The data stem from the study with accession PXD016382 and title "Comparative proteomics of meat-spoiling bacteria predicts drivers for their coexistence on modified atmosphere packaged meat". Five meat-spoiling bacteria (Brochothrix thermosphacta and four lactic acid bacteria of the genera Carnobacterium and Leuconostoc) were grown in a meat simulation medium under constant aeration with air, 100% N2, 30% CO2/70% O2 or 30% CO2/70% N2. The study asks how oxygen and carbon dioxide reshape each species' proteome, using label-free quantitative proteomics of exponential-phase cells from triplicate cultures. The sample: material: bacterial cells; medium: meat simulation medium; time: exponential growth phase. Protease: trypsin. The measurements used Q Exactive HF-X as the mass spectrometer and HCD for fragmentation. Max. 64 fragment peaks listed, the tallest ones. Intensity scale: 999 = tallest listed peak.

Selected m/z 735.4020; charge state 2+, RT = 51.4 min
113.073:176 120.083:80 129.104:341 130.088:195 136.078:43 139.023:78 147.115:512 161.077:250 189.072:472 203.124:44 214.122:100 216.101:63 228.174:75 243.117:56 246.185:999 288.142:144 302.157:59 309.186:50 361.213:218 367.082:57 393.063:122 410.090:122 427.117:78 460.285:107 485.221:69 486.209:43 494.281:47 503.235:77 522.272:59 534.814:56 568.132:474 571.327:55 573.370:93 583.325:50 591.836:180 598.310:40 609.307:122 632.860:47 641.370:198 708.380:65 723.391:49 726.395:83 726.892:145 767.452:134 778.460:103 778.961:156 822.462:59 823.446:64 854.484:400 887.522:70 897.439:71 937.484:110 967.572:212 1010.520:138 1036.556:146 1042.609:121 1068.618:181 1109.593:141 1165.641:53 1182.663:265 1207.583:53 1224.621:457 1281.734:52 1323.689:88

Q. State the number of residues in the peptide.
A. A total of 13 residues.

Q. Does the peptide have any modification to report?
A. Yes, record carbamidomethylation on H8.

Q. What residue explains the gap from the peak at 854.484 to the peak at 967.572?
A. The residue mass of leucine or isoleucine (L/I) is 113.084, which matches the gap of 113.088.

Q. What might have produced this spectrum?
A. GMVNTISH[+57.0215]LVDVK 0.90

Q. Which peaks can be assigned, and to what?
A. 147.115 [y1]; 246.185 [y2]; 361.213 [y3]; 460.285 [y4]; 573.370 [y5]; 767.452 [y6]; 854.484 [y7]; 967.572 [y8]; 1068.618 [y9]; 534.814 [y9++]; 1182.663 [y10]; 591.836 [y10++]; 1281.734 [y11]; 641.370 [y11++]; 189.072 [b2]; 288.142 [b3]; 503.235 [b5]; 897.439 [b8]; 1010.520 [b9]; 1109.593 [b10]; 1224.621 [b11]; 1323.689 [b12]; 129.104 [y1-H2O]; 130.088 [y1-NH3]; 228.174 [y2-H2O]; 1165.641 [y10-NH3]; 583.325 [y10-NH3++]; 632.860 [y11-NH3++]; 485.221 [b5-H2O]; 486.209 [b5-NH3]; 598.310 [b6-H2O]; 1207.583 [b11-NH3]; 161.077 [a2]; 726.395 [parent-H2O++]; 726.892 [parent-NH3++]; 214.122 [internal VN]; 216.101 [internal NT]; 494.281 [internal SH[+57.0215]LV]; 522.272 [internal H[+57.0215]LVD]

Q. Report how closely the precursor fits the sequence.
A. Taking 735.3927 as the calculated m/z, the error equals +12.7 ppm.

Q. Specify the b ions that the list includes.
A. b2, b3, b5, b8, b9, b10, b11 and b12.

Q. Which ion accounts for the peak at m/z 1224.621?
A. m/z 1224.621 is assigned as b11, that is, the first 11 residues (GMVNTISHLVD), charge 1+.

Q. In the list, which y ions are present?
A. y1, y2, y3, y4, y5, y6, y7, y8, y9, y10 and y11.